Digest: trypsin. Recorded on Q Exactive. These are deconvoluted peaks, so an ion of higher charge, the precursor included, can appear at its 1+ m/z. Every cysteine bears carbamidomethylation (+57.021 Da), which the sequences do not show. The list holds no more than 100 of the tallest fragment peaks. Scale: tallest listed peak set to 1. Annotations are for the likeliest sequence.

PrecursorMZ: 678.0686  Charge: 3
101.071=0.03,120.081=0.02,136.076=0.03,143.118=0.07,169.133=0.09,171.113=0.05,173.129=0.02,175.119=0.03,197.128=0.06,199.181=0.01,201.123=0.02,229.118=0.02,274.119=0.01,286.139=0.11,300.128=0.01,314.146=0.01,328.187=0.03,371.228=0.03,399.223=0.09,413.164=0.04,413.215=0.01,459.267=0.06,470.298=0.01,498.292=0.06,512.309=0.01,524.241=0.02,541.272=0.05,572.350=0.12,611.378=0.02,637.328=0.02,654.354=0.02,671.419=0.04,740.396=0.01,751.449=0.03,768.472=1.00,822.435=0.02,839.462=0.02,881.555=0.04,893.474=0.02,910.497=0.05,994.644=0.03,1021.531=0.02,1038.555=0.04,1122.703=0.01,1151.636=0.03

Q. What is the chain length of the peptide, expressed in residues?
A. 19 residues long.

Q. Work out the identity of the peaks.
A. {"Q immonium": 101.071, "a2": 143.118, "internal PV-28": 169.133, "b2": 171.113, "y1": 175.119, "internal PV": 197.128, "internal DL-28": 201.123, "internal DL": 229.118, "b3": 286.139, "internal NNA": 300.128, "internal NAQ": 314.146, "internal VDL": 328.187, "a4": 371.228, "b4": 399.223, "internal LNNA": 413.215, "y4": 459.267, "a5": 470.298, "b5": 498.292, "y5": 572.350, "b6": 611.378, "y6": 671.419, "y7-17": 751.449, "y7": 768.472, "b8-17": 822.435, "b8": 839.462, "y8": 881.555, "b9-17": 893.474, "b9": 910.497, "y9": 994.644, "b10-17": 1021.531, "b10": 1038.555, "y10": 1122.703, "b11": 1151.636}

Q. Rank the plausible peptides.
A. AVDLVLNNAQLIPVLGNLR
Reliability: almost certain
Other candidates: none

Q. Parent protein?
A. Peroxiredoxin-5 (prdx5, Q502C8), residues 107 to 125.

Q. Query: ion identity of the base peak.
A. You are looking at y7 at m/z 768.472, which corresponds to the last 7 residues (PVLGNLR), charge 1+.